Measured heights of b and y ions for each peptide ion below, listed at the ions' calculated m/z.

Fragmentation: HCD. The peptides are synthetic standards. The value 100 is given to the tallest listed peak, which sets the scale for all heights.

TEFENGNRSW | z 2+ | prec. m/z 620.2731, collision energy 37
"205.097","10" "y1+"
"231.098","91" "b2+"
"292.129","8" "y2+"
"378.166","8" "b3+"
"448.230","6" "y3+"
"507.209","2" "b4+"
"562.273","8" "y4+"
"619.295","45" "y5+"
"733.338","100" "y6+"
"862.380","69" "y7+"
"948.417","2" "b8+"
"1009.449","94" "y8+"
"1138.491","4" "y9+"

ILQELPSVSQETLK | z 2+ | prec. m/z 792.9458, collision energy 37
"147.113","7" "y1+"
"227.175","24" "b2+"
"260.197","5" "y2+"
"355.234","26" "b3+"
"361.245","11" "y3+"
"484.277","26" "b4+"
"490.287","13" "y4+"
"494.769","7" "y9++"
"597.361","1" "b5+"
"618.346","7" "y5+"
"705.378","28" "y6+"
"804.446","9" "y7+"
"891.478","12" "y8+"
"988.531","100" "y9+"
"1101.615","11" "y10+"
"1230.658","6" "y11+"
"1358.716","1" "y12+"

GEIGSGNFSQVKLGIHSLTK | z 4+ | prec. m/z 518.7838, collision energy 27
"147.113","4" "y1+"
"187.071","71" "b2+"
"248.160","3" "y2+"
"293.171","3" "y5++"
"300.155","15" "b3+"
"357.177","6" "b4+"
"361.245","2" "y3+"
"378.224","2" "y7++"
"434.766","5" "y8++"
"437.598","2" "y12+++"
"444.209","1" "b5+"
"448.277","7" "y4+"
"486.621","5" "y13+++"
"498.814","7" "y9++"
"524.635","8" "y14+++"
"543.642","31" "y15+++"
"548.348","7" "y10++"
"572.653","48" "y16+++"
"585.336","8" "y5+"
"591.660","100" "y17+++"
"612.377","7" "y11++"
"629.355","35" "y18+++"
"655.893","48" "y12++"
"698.420","2" "y6+"
"729.427","33" "y13++"
"755.441","9" "y7+"
"786.449","15" "y14++"
"814.960","42" "y15++"
"858.476","17" "y16++"
"868.525","6" "y8+"
"886.986","36" "y17++"
"996.620","2" "y9+"

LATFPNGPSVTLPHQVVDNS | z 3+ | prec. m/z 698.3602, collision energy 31
"106.050","6" "y1+"
"185.128","78" "b2+"
"220.093","7" "y2+"
"286.176","100" "b3+"
"433.245","9" "b4+"
"701.362","5" "b7+"
"716.883","13" "b14++"
"830.918","13" "y16++"
"885.446","5" "b9+"
"895.427","33" "y8+"
"990.495","12" "y19++"
"1109.559","5" "y10+"
"1432.758","6" "b14+"
"1449.733","6" "y14+"

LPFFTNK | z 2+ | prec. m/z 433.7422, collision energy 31
"147.113","13" "y1+"
"211.144","13" "b2+"
"261.156","25" "y2+"
"358.213","2" "b3+"
"362.203","38" "y3+"
"377.200","100" "y6++"
"505.281","1" "b4+"
"509.272","67" "y4+"
"656.340","78" "y5+"
"753.393","42" "y6+"

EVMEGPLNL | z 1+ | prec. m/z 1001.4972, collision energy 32
"132.102","3" "y1+"
"229.118","59" "b2+"
"246.145","60" "y2+"
"359.229","11" "y3+"
"360.159","21" "b3+"
"456.282","100" "y4+"
"489.201","12" "b4+"
"513.303","64" "y5+"
"546.223","16" "b5+"
"642.346","6" "y6+"
"643.276","19" "b6+"
"756.360","16" "b7+"
"773.386","10" "y7+"
"870.403","4" "b8+"

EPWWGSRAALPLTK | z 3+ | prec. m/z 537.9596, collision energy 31
"147.113","7" "y1+"
"227.103","1" "b2+"
"229.652","2" "y4++"
"248.160","14" "y2+"
"286.194","1" "y5++"
"361.245","1" "y3+"
"413.182","1" "b3+"
"435.282","2" "y8++"
"458.297","13" "y4+"
"478.798","7" "y9++"
"507.309","100" "y10++"
"577.791","1" "b10++"
"600.348","66" "y11++"
"642.419","1" "y6+"
"693.388","30" "y12++"
"713.456","1" "y7+"
"741.914","1" "y13++"
"1013.610","1" "y10+"
"1154.574","1" "b10+"
"1199.690","1" "y11+"

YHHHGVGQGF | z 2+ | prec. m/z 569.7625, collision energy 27
"166.086","16" "y1+"
"223.108","39" "y2+"
"301.130","83" "b2+"
"458.712","100" "b8++"
"487.223","43" "b9++"
"488.231","31" "y9++"
"731.337","28" "b6+"
"838.395","63" "y8+"